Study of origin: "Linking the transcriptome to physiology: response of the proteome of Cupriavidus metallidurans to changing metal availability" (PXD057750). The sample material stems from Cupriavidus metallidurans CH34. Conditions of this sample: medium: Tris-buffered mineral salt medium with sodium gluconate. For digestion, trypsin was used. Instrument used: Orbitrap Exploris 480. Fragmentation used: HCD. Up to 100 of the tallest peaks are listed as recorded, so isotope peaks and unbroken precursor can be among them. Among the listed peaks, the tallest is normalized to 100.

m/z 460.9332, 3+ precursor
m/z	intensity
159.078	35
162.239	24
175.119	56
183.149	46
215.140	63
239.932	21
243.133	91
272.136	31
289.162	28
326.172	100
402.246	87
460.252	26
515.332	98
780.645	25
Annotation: 175.119: y1, 289.162: y2, 402.246: y3, 515.332: y4, 243.133: b2, 272.136: y2-NH3, 215.140: a2, 326.172: int. EVP
Top hit: LEVPLDAQILNR (0.90)
Mods: none
Matched intensity: 76%